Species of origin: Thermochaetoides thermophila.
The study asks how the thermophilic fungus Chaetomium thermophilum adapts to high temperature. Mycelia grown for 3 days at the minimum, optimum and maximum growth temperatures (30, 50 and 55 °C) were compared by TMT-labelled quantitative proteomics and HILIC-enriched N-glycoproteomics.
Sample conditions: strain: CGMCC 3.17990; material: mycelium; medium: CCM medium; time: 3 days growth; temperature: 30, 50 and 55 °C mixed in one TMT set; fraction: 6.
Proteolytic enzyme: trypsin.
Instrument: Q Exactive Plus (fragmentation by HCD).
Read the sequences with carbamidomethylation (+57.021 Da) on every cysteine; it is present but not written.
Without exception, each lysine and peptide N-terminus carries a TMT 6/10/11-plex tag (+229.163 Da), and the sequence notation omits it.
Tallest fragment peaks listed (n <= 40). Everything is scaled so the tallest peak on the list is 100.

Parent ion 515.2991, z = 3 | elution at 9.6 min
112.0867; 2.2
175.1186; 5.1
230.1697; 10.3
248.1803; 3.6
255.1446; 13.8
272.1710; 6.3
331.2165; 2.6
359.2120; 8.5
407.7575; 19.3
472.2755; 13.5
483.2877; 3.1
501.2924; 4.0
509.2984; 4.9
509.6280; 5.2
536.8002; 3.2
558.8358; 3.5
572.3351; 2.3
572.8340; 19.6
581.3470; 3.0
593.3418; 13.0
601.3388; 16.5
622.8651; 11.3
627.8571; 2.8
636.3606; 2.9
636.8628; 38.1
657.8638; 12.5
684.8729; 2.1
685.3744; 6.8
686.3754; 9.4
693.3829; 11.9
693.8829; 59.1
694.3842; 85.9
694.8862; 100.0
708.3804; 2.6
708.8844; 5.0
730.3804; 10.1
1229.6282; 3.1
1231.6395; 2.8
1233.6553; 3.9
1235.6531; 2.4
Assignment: EIEEGKQPR
Estimated probability: 0.99
Modified residues: only the fixed ones | Theoretical neutral mass: 1542.8772 Da | Error: -1.1 ppm | Share of listed intensity explained: 36% | From protein: Glycine cleavage system P protein (CTHT_0010930, G0S0R1) | Location: 997-1005 | Observed mass: 1542.875 Da | Order not shown by the fragments: G5-K6
Labelled peaks:
112.0867; 2.2 (immonium R-NH3)
175.1186; 5.1 (y1)
230.1697; 10.3 (whole tag)
248.1803; 3.6 (unknown)
255.1446; 13.8 (y2-NH3)
272.1710; 6.3 (y2)
331.2165; 2.6 (a1)
359.2120; 8.5 (b1)
407.7575; 19.3 (y5++)
472.2755; 13.5 (y6++)
483.2877; 3.1 (unknown)
501.2924; 4.0 (unknown)
509.2984; 4.9 (precursor-H2O+++)
509.6280; 5.2 (precursor-NH3+++)
536.8002; 3.2 (y7++)
558.8358; 3.5 (unknown)
572.3351; 2.3 (unknown)
572.8340; 19.6 (b6++)
581.3470; 3.0 (unknown)
593.3418; 13.0 (y8++)
601.3388; 16.5 (b3)
622.8651; 11.3 (unknown)
627.8571; 2.8 (b7-H2O++)
636.3606; 2.9 (unknown)
636.8628; 38.1 (b7++)
657.8638; 12.5 (unknown)
684.8729; 2.1 (unknown)
685.3744; 6.8 (unknown)
686.3754; 9.4 (unknown)
693.3829; 11.9 (unknown)
693.8829; 59.1 (unknown)
694.3842; 85.9 (unknown)
694.8862; 100.0 (unknown)
708.3804; 2.6 (unknown)
708.8844; 5.0 (unknown)
730.3804; 10.1 (b4)
1229.6282; 3.1 (unknown)
1231.6395; 2.8 (unknown)
1233.6553; 3.9 (unknown)
1235.6531; 2.4 (unknown)